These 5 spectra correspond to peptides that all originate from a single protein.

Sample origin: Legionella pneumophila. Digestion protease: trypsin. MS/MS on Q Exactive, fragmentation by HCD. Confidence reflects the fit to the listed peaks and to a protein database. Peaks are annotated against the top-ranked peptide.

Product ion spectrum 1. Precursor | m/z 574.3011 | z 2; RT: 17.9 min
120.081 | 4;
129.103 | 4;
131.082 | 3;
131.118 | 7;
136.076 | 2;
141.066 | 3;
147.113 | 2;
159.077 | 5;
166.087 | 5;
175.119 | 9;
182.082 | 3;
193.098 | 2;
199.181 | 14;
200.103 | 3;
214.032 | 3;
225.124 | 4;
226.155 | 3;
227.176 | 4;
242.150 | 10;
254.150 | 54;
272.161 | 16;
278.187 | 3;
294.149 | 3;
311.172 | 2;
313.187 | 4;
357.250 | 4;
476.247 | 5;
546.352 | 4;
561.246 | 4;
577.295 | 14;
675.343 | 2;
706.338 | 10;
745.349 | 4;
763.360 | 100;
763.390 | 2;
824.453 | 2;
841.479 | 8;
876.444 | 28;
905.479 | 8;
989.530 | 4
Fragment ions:
131.082 → a2
141.066 → b2-H2O
159.077 → b2
175.119 → y1
199.181 → internal LI-CO
227.176 → internal LI
254.150 → b3-H2O
272.161 → b3
476.247 → y4
577.295 → y5
706.338 → y6
745.349 → y7-H2O
763.360 → y7
876.444 → y8
989.530 → y9
Putative IDs:
* GTLIGETTAER	99%

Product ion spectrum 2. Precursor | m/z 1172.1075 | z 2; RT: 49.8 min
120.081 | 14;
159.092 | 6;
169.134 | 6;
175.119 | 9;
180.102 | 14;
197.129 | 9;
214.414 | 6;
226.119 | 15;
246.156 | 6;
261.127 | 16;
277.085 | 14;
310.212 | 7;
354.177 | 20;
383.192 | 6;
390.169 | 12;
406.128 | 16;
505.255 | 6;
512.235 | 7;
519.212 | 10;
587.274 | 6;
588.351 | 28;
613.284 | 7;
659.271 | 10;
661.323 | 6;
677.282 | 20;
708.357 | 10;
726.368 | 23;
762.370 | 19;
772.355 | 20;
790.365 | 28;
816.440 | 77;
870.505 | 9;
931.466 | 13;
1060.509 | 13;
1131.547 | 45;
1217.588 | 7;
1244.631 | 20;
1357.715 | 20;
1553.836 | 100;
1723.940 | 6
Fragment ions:
175.119 → y1
197.129 → b2-CH4SO
246.156 → y2
261.127 → b2
277.085 → internal M[+15.9949]E
310.212 → internal LPV
390.169 → b3
406.128 → internal M[+15.9949]EE
505.255 → y4
519.212 → b4
613.284 → b6-CH4SO
659.271 → b6-H2O
677.282 → b6
726.368 → b7-CH4SO
762.370 → a7
772.355 → b7-H2O
790.365 → b7
816.440 → y7
931.466 → y8
1060.509 → y9
1131.547 → y10
1244.631 → y11
1357.715 → y12
1553.836 → y14
1723.940 → y16
Putative IDs:
* LM[+15.9949]EETGLPVLIAEDPLTC[+57.0215]VAR	90%

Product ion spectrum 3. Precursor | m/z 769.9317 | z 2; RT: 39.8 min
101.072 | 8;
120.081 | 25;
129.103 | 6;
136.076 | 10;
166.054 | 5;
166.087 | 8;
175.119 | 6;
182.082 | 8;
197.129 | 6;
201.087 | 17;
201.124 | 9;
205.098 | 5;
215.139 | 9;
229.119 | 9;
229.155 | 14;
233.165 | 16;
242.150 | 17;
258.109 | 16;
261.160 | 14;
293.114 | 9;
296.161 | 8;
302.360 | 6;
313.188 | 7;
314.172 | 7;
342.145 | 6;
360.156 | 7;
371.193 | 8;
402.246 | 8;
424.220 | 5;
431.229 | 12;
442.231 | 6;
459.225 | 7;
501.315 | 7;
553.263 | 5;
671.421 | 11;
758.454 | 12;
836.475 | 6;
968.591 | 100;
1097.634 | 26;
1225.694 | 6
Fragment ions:
101.072 → immonium Q
175.119 → y1
201.087 → b2
201.124 → internal LS
242.150 → internal LQ
258.109 → internal QE
296.161 → b3-H2O
313.188 → internal ALQ
314.172 → b3
371.193 → internal LQE
402.246 → y4
424.220 → b4-H2O
442.231 → b4
501.315 → y5
553.263 → b5-H2O
671.421 → y7
758.454 → y8
968.591 → y10
1097.634 → y11
1225.694 → y12
Putative IDs:
* EALQEPLSGIVGAVR	99%

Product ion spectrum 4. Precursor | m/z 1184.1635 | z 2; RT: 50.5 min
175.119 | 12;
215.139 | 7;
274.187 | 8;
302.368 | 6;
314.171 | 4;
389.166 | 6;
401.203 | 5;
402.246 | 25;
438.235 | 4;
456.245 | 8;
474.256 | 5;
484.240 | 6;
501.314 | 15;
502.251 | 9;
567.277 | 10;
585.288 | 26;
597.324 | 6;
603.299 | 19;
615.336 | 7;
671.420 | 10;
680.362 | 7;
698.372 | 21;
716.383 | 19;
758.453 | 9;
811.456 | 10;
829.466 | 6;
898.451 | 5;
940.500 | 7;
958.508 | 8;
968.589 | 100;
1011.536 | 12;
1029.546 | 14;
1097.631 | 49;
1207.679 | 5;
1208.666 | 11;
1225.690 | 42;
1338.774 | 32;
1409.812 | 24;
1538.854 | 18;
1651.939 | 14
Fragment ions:
175.119 → y1
215.139 → b2
274.187 → y2
314.171 → internal AEI
389.166 → internal TSAE
401.203 → internal SAEI
402.246 → y4
456.245 → b5-H2O
474.256 → b5
501.314 → y5
585.288 → b6-H2O
603.299 → b6
671.420 → y7
698.372 → b7-H2O
716.383 → b7
758.453 → y8
811.456 → b8-H2O
829.466 → b8
940.500 → b9-H2O
958.508 → b9
968.589 → y10
1011.536 → b10-H2O
1029.546 → b10
1097.631 → y11
1207.679 → y12-H2O
1208.666 → y12-NH3
1225.690 → y12
1338.774 → y13
1409.812 → y14
1538.854 → y15
1651.939 → y16
Putative IDs:
* TLTSAEILEALQEPLSGIVGAVR	99%

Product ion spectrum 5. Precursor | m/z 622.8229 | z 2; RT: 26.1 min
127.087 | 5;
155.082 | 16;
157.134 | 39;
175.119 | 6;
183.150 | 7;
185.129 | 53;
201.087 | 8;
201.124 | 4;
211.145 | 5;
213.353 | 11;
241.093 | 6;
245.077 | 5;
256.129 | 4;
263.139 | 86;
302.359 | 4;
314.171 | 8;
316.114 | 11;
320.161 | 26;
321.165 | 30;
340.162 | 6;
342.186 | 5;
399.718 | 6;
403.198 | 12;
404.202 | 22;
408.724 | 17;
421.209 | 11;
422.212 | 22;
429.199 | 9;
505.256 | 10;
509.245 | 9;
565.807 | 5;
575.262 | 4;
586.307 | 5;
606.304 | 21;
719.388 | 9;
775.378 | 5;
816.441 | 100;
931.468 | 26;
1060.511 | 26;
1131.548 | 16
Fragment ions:
157.134 → a2
175.119 → y1
183.150 → internal PL-CO
185.129 → b2
201.087 → internal AE
211.145 → internal PL
245.077 → internal ED
314.171 → b3
316.114 → internal AED
399.718 → y7-H2O++
408.724 → y7++
429.199 → b4
505.256 → y4
606.304 → y5
719.388 → y6
816.441 → y7
931.468 → y8
1060.511 → y9
1131.548 → y10
Putative IDs:
* IAEDPLTC[+57.0215]VAR	99%

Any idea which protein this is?
Cell shape-determining protein MreB (mreB_1, A0A0C9N220).

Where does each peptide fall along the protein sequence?
GTLIGETTAER (205-215), TLTSAEILEALQEPLSGIVGAVR (248-270), EALQEPLSGIVGAVR (256-270), LMEETGLPVLIAEDPLTCVAR (305-325), IAEDPLTCVAR (315-325).

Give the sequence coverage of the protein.
Coverage = 55/345 residues = 16%.